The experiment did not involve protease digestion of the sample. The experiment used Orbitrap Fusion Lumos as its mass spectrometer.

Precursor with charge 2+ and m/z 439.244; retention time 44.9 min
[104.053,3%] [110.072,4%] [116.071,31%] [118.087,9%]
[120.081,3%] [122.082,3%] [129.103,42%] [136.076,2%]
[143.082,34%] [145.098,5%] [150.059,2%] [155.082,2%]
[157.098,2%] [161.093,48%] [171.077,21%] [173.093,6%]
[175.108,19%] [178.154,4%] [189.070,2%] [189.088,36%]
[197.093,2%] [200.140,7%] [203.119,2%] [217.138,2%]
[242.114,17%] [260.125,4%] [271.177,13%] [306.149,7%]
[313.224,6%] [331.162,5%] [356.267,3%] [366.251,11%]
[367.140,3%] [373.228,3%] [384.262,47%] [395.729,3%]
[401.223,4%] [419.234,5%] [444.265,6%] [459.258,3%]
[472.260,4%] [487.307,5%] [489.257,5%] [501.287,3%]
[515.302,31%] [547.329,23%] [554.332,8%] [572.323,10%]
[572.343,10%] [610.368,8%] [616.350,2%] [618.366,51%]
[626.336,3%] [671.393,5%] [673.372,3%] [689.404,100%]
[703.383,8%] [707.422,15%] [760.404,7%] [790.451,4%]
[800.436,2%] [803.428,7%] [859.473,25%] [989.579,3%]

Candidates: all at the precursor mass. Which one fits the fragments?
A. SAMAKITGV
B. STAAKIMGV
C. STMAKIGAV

Pick B, STAAKIMGV.

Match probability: 99%
Matched peaks: Imm-M 104.053 | y1 118.087 | int(AA) 143.082 | int(TA-CO) 145.098 | int(TA-H2O) 155.082 | y2-H2O 157.098 | a2 161.093 | b2-H2O 171.077 | int(TA) 173.093 | y2 175.108 | int(MG) 189.070 | b2 189.088 | int(AK) 200.140 | b3-H2O 242.114 | b3 260.125 | int(AAK) 271.177 | y3 306.149 | int(AKI) 313.224 | b4 331.162 | int(KIM) 373.228 | int(AAKI) 384.262 | y8^2 395.729 | y4-H2O 401.223 | y4 419.234 | int(AKIM) 444.265 | b5 459.258 | y5 547.329 | b6-H2O 554.332 | b6 572.343 | y6 618.366 | y7 689.404 | b7 703.383 | b8 760.404 | y8 790.451